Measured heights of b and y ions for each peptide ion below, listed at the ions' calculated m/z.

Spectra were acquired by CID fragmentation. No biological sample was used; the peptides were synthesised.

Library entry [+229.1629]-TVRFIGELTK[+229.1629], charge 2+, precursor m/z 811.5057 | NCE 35
331.218 9 b(1)
376.276 60 y(1)
430.286 12 b(2)
477.323 42 y(2)
516.806 14 b(7)++
573.348 7 b(8)++
586.387 33 b(3)
590.407 100 y(3)
596.866 12 y(8)++
623.871 9 b(9)++
646.400 21 y(9)++
719.450 12 y(4)
733.456 77 b(4)
776.472 51 y(5)
846.540 19 b(5)
889.556 28 y(6)
903.561 12 b(6)
1032.604 95 b(7)
1036.624 44 y(7)
1145.688 23 b(8)
1192.725 5 y(8)
1246.736 30 b(9)
1291.794 7 y(9)

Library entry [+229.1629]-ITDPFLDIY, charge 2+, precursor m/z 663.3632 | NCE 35
295.165 7 y(2)
410.192 4 y(3)
559.329 39 b(3)
803.450 14 b(5)
916.534 21 b(6)
1031.561 100 b(7)
1144.645 4 b(8)

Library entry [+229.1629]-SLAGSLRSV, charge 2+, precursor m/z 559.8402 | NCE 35
205.118 4 y(2)
317.202 17 b(1)
345.201 1 y(7)++
361.219 2 y(3)
430.286 17 b(2)
457.785 100 b(7)++
474.303 4 y(4)
501.323 60 b(3)
618.357 20 y(6)
645.377 30 b(5)
689.394 25 y(7)
758.461 22 b(6)
802.478 22 y(8)

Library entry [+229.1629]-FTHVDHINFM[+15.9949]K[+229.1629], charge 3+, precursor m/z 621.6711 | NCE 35
308.176 1 b(3)++
335.693 3 y(3)++
357.710 2 b(4)++
376.276 19 y(1)
377.239 6 b(1)
392.715 2 y(4)++
415.224 17 b(5)++
449.257 5 y(5)++
478.286 5 b(2)
483.753 100 b(6)++
517.786 43 y(6)++
523.311 18 y(2)
540.295 70 b(7)++
575.300 14 y(7)++
597.317 72 b(8)++
615.345 27 b(3)
670.380 52 y(3)
693.364 4 y(9)++
714.414 17 b(4)
743.887 2 y(10)++
744.369 16 b(10)++
784.422 84 y(4)
829.441 43 b(5)
897.507 14 y(5)
966.500 10 b(6)
1034.565 3 y(6)
1079.583 2 b(7)

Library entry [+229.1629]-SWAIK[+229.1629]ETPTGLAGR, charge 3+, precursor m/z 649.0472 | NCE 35
232.140 2 y(2)
303.178 6 y(3)
317.202 22 b(1)
336.195 1 y(7)++
386.719 2 y(8)++
416.262 5 y(4)
473.283 12 y(5)
503.282 21 b(2)
522.834 67 b(5)++
574.331 48 y(6)
587.355 94 b(6)++
629.869 45 y(10)++
637.879 68 b(7)++
671.383 100 y(7)
686.411 52 y(11)++
687.403 38 b(4)
721.930 46 y(12)++
736.929 16 b(9)++
765.440 84 b(10)++
772.431 80 y(8)
814.970 80 y(13)++
821.982 66 b(11)++
857.501 58 b(12)++
886.011 66 b(13)++
901.474 28 y(9)
1044.661 1 b(5)
1173.703 4 b(6)
1258.732 5 y(10)
1274.751 4 b(7)
1472.851 2 b(9)

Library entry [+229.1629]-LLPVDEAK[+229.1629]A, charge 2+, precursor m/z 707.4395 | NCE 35
343.254 40 b(1)
447.313 5 y(2)
456.338 52 b(2)
479.774 5 y(7)++
518.350 13 y(3)
536.316 2 y(8)++
553.391 2 b(3)
647.393 40 y(4)
652.460 8 b(4)
662.916 48 b(8)++
762.419 9 y(5)
767.486 36 b(5)
861.488 3 y(6)
896.529 6 b(6)
958.541 100 y(7)
967.566 3 b(7)
1071.625 21 y(8)

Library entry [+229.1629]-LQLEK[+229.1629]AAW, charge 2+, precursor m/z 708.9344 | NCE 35
343.254 19 b(1)
471.313 23 b(2)
535.852 42 b(5)++
571.371 96 b(6)++
584.397 13 b(3)
606.889 100 b(7)++
704.429 2 y(4)
713.440 10 b(4)
833.472 14 y(5)
946.556 19 y(6)
1074.615 23 y(7)
1141.734 1 b(6)

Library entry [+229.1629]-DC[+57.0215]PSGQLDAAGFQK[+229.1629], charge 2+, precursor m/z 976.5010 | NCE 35
345.197 15 b(1)
376.276 13 y(1)
504.334 11 y(2)
505.228 18 b(2)
602.281 2 b(3)
651.403 8 y(3)
689.313 8 b(4)
708.424 29 y(4)
746.334 6 b(5)
779.461 17 y(5)
804.406 4 y(13)++
850.498 100 y(6)
874.393 23 b(6)
965.525 11 y(7)
987.477 8 b(7)
1078.609 15 y(8)
1102.504 96 b(8)
1173.541 13 b(9)
1206.668 4 y(9)
1244.578 19 b(10)
1263.689 9 y(10)
1301.599 6 b(11)
1350.721 4 y(11)
1447.774 27 y(12)
1448.668 23 b(12)
1576.726 12 b(13)
1607.805 18 y(13)

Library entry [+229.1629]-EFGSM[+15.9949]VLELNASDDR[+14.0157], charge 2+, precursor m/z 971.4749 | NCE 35
304.162 60 y(2)
359.213 47 b(1)
402.696 4 y(7)++
419.188 7 y(3)
467.217 2 y(8)++
506.221 33 y(4)
523.759 5 y(9)++
563.303 21 b(3)
573.293 4 y(10)++
577.258 24 y(5)
646.811 3 y(11)++
650.335 26 b(4)
690.327 2 y(12)++
691.301 32 y(6)
718.838 8 y(13)++
792.372 9 y(14)++
797.370 31 b(5)
804.385 100 y(7)
896.439 77 b(6)
933.427 61 y(8)
1009.523 38 b(7)
1046.511 54 y(9)
1138.565 63 b(8)
1145.580 38 y(10)
1251.649 31 b(9)
1292.615 11 y(11)
1365.692 17 b(10)
1379.647 9 y(12)
1436.669 34 y(13)
1523.761 5 b(12)
1583.737 30 y(14)
1638.788 91 b(13)
1753.815 58 b(14)

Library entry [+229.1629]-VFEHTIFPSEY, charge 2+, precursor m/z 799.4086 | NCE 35
311.124 2 y(2)
329.239 2 b(1)
398.156 2 y(3)
422.232 4 b(5)++
476.307 1 b(2)
478.774 5 b(6)++
495.209 49 y(4)
552.308 15 b(7)++
600.834 2 b(8)++
605.350 5 b(3)
635.293 11 y(10)++
642.277 45 y(5)
644.350 6 b(9)++
708.872 90 b(10)++
742.409 7 b(4)
755.361 2 y(6)
843.456 10 b(5)
856.409 1 y(7)
956.540 47 b(6)
993.468 1 y(8)
1103.609 100 b(7)
1122.510 2 y(9)

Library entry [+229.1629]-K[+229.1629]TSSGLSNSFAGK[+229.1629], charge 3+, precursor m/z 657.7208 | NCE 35
294.218 3 b(1)++
344.742 3 b(2)++
376.276 11 y(1)
388.258 5 b(3)++
431.774 12 b(4)++
433.297 82 y(2)
460.284 23 b(5)++
504.334 100 y(3)
516.826 51 b(6)++
560.342 49 b(7)++
587.428 7 b(1)
617.364 79 b(8)++
642.343 9 y(11)++
651.403 56 y(4)
660.880 16 b(9)++
688.476 2 b(2)
734.414 84 b(10)++
738.435 31 y(5)
769.933 85 b(11)++
775.508 2 b(3)
798.443 5 b(12)++
852.478 17 y(6)
862.540 5 b(4)
919.561 5 b(5)
939.510 21 y(7)
1032.645 9 b(6)
1052.594 1 y(8)
1109.615 3 y(9)
1119.677 5 b(7)
1196.647 2 y(10)
1233.720 2 b(8)
1320.752 3 b(9)
1384.727 1 y(12)

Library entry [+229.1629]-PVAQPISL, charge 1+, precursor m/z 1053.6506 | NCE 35
426.291 22 b(2)
429.271 1 y(4)
497.328 31 b(3)
625.387 100 b(4)
722.440 7 b(5)
835.524 33 b(6)
922.556 25 b(7)